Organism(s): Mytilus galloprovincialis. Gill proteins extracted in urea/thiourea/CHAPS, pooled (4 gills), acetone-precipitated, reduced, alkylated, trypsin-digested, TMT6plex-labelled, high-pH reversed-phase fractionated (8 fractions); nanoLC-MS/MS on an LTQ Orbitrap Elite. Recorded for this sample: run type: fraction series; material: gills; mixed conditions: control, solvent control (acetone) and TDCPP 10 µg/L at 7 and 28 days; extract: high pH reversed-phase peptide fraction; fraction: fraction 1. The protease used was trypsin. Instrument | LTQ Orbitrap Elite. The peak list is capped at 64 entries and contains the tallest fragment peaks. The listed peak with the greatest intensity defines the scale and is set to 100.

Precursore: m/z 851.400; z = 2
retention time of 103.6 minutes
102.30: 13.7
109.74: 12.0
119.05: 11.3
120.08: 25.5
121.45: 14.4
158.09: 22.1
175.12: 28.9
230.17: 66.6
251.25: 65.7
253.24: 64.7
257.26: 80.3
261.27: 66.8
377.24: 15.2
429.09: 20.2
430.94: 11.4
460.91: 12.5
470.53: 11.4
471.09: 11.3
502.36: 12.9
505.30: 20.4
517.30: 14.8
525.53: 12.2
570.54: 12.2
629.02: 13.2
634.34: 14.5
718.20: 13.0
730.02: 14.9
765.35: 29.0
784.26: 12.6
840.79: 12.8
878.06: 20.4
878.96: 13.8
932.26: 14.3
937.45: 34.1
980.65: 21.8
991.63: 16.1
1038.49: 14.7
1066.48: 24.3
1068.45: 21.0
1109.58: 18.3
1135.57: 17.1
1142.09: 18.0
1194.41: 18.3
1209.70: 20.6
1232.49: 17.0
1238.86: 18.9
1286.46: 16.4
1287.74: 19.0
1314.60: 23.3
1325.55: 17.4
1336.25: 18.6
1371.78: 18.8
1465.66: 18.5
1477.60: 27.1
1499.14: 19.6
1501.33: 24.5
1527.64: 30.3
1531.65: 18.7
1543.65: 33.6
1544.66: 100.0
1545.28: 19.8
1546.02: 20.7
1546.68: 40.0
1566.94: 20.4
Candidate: [TMT6plex]-FQETSDEFENAR [0.99]
Modified residues: a TMT 6/10/11-plex tag on the N-terminus
Formula: C70[13C]4H109N18[15N]O27
Bond coverage: 6 of 11
From protein: Structural maintenance of chromosomes protein (MGAL_10B028162, A0A8B6FDQ4)
Residues: 1048-1059
Measured neutral mass: 1700.785 Da
Order not shown by the fragments: T4-D6, F8-A11
Interpreted peaks:
120.08	immonium F
158.09	y1-NH3
175.12	y1
230.17	tag ion
377.24	b1
505.30	b2
634.34	b3
765.35	y6
937.45	b6
1038.49	a7
1066.48	b7
1068.45	y9
1325.55	y11